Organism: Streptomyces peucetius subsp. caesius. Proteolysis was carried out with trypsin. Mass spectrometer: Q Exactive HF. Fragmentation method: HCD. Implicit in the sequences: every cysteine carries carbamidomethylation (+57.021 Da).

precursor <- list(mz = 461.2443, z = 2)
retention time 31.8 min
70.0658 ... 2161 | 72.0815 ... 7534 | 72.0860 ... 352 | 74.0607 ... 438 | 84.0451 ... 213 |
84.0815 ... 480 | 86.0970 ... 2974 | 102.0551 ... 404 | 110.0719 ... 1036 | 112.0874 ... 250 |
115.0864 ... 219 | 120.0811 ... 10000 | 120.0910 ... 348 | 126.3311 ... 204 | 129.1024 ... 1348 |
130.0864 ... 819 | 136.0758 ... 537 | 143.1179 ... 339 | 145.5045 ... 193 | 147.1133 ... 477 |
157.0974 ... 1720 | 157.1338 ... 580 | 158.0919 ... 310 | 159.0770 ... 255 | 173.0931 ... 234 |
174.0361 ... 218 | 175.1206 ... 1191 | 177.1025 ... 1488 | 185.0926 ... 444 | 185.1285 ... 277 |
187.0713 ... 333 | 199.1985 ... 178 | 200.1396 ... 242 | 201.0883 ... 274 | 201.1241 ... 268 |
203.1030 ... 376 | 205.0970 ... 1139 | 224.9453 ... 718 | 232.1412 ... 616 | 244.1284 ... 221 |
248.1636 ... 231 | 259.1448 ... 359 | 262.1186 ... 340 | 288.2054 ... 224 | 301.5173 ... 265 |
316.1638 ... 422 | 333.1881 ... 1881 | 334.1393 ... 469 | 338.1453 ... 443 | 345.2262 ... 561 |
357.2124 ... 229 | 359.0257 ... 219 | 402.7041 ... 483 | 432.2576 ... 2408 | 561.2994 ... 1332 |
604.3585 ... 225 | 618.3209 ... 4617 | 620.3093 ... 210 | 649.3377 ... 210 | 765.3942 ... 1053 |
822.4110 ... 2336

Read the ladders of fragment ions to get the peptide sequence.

Given a precursor m/z of 461.2443 and a charge of 2+, the neutral mass equals 920.474 Da.

y series, read from the C-terminus, beginning at water plus a proton (19.018):
y1 175.1206: +156.1028 = R
y2 232.1412: +57.0206 = G
y3 333.1881: +101.0469 = T
y4 432.2576: +99.0695 = V
y5 561.2994: +129.0418 = E
y6 618.3209: +57.0215 = G
y7 765.3942: +147.0733 = F
y8 822.4110: +57.0168 = G
Difference between MH+ and the last y ion: 99.07 = V

The peptide matched here is VGFGEVTGR; its mass is calculated as 920.472 Da.

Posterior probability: 99%
Peaks accounted for:
72.0815 → imm. V
74.0607 → imm. T
84.0451 → imm. E-H2O
102.0551 → imm. E
112.0874 → imm. R-NH3
120.0811 → imm. F
129.1024 → a2
157.0974 → b2
158.0919 → y1-NH3
159.0770 → internal-TG
175.1206 → y1
177.1025 → internal-GF-CO
187.0713 → internal-GE
201.1241 → internal-VT
205.0970 → internal-GF
232.1412 → y2
262.1186 → internal-GFG
316.1638 → y3-NH3
333.1881 → y3
334.1393 → internal-FGE
402.7041 → y8-H2O++
432.2576 → y4
561.2994 → y5
618.3209 → y6
765.3942 → y7
822.4110 → y8